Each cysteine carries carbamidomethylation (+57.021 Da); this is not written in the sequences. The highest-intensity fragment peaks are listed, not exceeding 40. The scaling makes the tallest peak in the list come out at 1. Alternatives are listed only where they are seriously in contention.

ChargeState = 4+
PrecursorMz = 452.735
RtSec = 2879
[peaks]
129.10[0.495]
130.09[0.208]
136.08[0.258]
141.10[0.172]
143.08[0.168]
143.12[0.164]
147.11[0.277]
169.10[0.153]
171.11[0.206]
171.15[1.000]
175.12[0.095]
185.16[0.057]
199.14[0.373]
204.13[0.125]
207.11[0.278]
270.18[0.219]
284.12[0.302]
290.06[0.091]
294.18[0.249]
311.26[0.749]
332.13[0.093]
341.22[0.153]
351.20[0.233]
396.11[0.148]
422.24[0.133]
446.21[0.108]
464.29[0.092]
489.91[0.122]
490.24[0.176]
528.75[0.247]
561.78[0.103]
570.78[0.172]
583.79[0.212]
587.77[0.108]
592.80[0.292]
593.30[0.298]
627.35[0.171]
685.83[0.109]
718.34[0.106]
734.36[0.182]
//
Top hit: VVAAPADPILGLTEEFK and a calcium ion in place of two protons (+37.947 Da), position not fixed by the fragments
Confidence: tentative
Neutral mass: 1806.911 Da
Annotation: [(129.10, "y1-H2O"), (130.09, "y1-NH3"), (147.11, "y1"), (171.15, "a2"), (199.14, "b2"), (270.18, "b3"), (294.18, "y2"), (341.22, "b4"), (685.83, "y12 2+"), (734.36, "y13 2+")]

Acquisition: Sample: Vibrio anguillarum. Proteins were subjected to digestion with trypsin. Fragmentation: HCD; instrument: Q Exactive.